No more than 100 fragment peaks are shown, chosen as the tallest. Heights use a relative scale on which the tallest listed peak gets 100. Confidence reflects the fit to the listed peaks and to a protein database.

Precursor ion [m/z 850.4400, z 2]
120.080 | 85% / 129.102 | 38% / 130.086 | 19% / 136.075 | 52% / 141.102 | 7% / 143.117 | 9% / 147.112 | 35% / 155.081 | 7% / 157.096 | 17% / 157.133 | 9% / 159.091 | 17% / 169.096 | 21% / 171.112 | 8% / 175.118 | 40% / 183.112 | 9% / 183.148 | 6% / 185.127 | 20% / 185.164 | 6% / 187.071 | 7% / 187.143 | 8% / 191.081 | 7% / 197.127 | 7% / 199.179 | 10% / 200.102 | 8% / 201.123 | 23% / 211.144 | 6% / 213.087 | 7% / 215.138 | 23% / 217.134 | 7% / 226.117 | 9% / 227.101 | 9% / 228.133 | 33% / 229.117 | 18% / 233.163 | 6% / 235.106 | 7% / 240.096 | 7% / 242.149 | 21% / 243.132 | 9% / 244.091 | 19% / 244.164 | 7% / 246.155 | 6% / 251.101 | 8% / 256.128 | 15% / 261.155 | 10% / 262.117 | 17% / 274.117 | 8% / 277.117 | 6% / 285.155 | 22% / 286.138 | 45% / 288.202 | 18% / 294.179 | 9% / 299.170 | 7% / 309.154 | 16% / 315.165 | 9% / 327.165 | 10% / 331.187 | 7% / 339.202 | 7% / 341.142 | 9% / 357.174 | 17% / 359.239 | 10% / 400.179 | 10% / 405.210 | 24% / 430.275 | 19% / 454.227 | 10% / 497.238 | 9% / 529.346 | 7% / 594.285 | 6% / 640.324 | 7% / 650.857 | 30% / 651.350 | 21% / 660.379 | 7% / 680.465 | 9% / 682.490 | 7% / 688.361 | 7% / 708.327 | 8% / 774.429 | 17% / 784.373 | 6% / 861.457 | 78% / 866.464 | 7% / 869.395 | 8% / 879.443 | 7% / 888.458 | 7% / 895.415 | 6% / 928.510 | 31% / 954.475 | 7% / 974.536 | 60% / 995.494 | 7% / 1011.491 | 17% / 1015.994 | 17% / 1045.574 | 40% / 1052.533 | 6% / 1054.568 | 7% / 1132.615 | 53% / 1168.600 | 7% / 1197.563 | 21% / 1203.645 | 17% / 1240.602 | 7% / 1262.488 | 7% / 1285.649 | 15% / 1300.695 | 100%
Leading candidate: [Carbamyl]-ALGDPASALSNMVAALR, high
Modified residues: carbamylation on the N-terminus | Precursor mass error: -4.0 ppm | Share of listed intensity explained: 41% | Bond coverage: 15 of 16 | Neutral mass: 1698.865 Da | Order taken from the database: A1-L2
What each peak is: y1 (175.118) | y2 (288.202) | y3 (359.239) | y4 (430.275) | y5 (529.346) | y6 (660.379) | y7 (774.429) | y8 (861.457) | y9 (974.536) | y10 (1045.574) | y11 (1132.615) | y12 (1203.645) | y13 (1300.695) | y13^2 (650.857) | b2 (228.133) | b3 (285.155) | b4 (400.179) | b5 (497.238) | b8-H2O (708.327) | int(VAA) (242.149) | int(PAS) (256.128) | int(LGD) (286.138) | int(LSN) (315.165) | int(PASA) (327.165) | int(GDPA) (341.142)

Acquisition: Sample from Homo sapiens. The sample: run type: fraction series; strain: HEK293; material: cells; dose: 1 mg peptide; fraction: 01. Fragment ions were generated by HCD.